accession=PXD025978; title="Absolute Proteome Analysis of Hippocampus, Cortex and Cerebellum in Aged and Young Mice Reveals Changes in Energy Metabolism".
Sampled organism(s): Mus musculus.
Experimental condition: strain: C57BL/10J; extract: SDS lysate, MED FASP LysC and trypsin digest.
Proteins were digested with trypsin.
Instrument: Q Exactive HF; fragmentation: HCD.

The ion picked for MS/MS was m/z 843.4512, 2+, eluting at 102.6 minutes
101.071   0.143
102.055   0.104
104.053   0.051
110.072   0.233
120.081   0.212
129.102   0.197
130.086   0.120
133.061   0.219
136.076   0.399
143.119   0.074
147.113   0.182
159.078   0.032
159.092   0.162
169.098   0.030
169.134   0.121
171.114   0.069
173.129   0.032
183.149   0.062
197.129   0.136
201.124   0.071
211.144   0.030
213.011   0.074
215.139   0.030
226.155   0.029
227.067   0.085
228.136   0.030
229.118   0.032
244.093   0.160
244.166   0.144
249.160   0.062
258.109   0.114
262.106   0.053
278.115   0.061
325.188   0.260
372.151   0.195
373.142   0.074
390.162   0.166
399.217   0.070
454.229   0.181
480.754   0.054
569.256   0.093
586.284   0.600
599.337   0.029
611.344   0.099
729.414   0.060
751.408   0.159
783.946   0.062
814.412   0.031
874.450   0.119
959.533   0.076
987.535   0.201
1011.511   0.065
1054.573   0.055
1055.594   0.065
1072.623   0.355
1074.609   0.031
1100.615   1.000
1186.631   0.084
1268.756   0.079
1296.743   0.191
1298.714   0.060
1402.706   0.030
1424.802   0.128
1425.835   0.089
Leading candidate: LGLSEMSRLLPVQEN (confidence 99%)
Modified residues: none; Elemental formula: C72H124N20O24S; Mass error: +3.6 ppm; Explained intensity: 64%; Cleavages seen: 11 of 14; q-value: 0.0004; From protein: Calretinin (Calb2, Q08331); Position in protein: 171-185; Organism: Mus musculus; Stretches of unproven order: L1-G2, S4-E5, S7-R8
Peak annotations: y1 at 133.061, y2 at 262.106, y3 at 390.162, y5 at 586.284, y9 at 1055.594, y10 at 1186.631, y12 at 1402.706, b2 at 171.114, b8 at 874.450, b9 at 987.535, b10 at 1100.615, b11^2+ at 599.337, b12 at 1296.743, b13 at 1424.802, y2-18 at 244.093, y3-18 at 372.151, y3-17 at 373.142, y5-17 at 569.256, a2 at 143.119, a9 at 959.533, a10 at 1072.623, internal PV-28 at 169.134, internal LS-28 at 173.129, internal LP-28 at 183.149, internal PV at 197.129, internal LS at 201.124, internal LP at 211.144, internal VQ at 228.136, internal QE at 258.109, internal PVQ at 325.188, internal PVQE at 454.229, Imm-Q at 101.071, Imm-E at 102.055, Imm-M at 104.053